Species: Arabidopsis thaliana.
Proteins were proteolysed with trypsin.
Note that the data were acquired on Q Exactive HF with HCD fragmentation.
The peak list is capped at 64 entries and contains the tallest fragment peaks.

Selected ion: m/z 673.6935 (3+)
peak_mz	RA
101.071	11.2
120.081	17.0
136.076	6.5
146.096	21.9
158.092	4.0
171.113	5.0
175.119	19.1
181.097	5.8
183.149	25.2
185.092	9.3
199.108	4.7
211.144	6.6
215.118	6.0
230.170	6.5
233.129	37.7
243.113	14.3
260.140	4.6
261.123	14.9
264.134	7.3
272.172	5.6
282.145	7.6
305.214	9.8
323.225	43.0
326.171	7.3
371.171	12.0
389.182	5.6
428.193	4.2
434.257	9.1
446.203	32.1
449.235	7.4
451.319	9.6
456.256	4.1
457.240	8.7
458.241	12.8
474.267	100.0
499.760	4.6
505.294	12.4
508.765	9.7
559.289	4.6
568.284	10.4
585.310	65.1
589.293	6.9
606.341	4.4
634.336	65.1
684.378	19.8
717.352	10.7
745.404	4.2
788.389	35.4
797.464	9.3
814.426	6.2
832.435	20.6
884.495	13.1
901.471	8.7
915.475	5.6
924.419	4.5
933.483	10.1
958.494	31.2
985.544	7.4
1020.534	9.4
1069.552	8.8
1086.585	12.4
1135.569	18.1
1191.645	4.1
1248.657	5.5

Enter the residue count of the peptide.
Residues: 16.

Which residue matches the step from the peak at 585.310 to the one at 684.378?
The distance between the peaks is 99.068, which fits the residue mass of valine (V), 99.068.

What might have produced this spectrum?
(+304.21)-EAEPTTTTSLVPANQR - 0.99

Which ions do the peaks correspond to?
immonium Q: 101.071
y1-NH3: 158.092
y1: 175.119
whole tag: 305.214
b1: 434.257
b2: 505.294
y5-NH3: 568.284
y5: 585.310
a3: 606.341
b3: 634.336
y6: 684.378
y7: 797.464
b5-H2O: 814.426
b5: 832.435
y8: 884.495
b6-H2O: 915.475
b6: 933.483
y9: 985.544
y10: 1086.585

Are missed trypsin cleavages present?
It has none.

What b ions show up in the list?
b1, b2, b3, b5 and b6.

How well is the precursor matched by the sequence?
Expected m/z 673.6941; deviation -0.9 ppm.